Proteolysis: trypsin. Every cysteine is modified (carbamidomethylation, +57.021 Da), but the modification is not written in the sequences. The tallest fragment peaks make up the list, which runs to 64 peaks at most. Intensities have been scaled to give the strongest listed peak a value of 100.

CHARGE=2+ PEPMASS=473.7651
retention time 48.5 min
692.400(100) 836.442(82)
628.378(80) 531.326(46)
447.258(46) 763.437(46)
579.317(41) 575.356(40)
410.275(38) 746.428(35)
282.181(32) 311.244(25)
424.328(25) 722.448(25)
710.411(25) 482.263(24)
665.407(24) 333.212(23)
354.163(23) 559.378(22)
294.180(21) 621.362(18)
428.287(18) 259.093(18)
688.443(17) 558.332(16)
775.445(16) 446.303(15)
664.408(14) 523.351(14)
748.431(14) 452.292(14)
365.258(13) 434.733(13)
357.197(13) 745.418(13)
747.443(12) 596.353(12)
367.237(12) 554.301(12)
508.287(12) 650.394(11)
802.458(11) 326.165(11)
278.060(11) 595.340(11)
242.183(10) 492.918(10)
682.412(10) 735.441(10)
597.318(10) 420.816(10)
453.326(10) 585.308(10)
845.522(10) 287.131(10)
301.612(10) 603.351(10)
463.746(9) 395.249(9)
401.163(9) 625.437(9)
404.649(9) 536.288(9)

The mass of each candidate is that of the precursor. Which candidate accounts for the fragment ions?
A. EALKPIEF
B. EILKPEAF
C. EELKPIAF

EELKPIAF (C). How many b and y ions match? 0 for A, 1 for B and 6 for C.

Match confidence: 99%
Annotation: b(6)-H2O = 692.400 | y(4) = 447.258 | b(7)-H2O = 763.437 | b(5)-H2O = 579.317 | y(5) = 575.356 | int. KPIA = 410.275 | int. PIA = 282.181 | b(6) = 710.411 | b(4)-H2O = 482.263 | b(3)-H2O = 354.163 | b(2) = 259.093 | y(6) = 688.443 | y(5)-NH3 = 558.332 | a(6) = 682.412 | b(5) = 597.318